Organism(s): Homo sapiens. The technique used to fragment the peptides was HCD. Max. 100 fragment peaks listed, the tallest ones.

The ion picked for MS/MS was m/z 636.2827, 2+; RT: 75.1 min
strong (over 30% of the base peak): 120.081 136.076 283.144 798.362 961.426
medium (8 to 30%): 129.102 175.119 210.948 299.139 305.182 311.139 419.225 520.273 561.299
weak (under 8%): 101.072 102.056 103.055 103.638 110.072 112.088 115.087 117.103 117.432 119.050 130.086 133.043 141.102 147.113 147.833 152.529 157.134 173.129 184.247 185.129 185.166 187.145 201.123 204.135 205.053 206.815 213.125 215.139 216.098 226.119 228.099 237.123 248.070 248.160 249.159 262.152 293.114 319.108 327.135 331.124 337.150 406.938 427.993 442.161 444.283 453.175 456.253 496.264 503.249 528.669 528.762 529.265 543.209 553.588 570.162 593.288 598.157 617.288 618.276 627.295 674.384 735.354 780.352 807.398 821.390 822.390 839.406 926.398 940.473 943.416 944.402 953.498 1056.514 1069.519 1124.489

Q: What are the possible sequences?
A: FYYYDTNTGK (prob. 99%)

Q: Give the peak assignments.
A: y(1) at 147.113; y(2) at 204.135; y(3) at 305.182; y(4) at 419.225; y(5) at 520.273; y(7) at 798.362; y(8) at 961.426; y(9) at 1124.489; b(2) at 311.139; y(1)-H2O at 129.102; y(1)-NH3 at 130.086; y(5)-NH3 at 503.249; y(6)-H2O at 617.288; y(6)-NH3 at 618.276; y(7)-H2O at 780.352; y(8)-H2O at 943.416; y(8)-NH3 at 944.402; a(2) at 283.144; int(TN) at 216.098; int(YY-CO) at 299.139; int(YY) at 327.135; int(DTN) at 331.124; int(YYD) at 442.161; int(YYDT) at 543.209; imm(F) at 120.081; imm(Y) at 136.076

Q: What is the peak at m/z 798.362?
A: m/z: 798.362 | Ion: y(7) | Description: the last 7 residues (YDTNTGK), charge 1+

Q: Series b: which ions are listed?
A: b2.

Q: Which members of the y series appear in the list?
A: y1, y2, y3, y4, y5, y7, y8 and y9.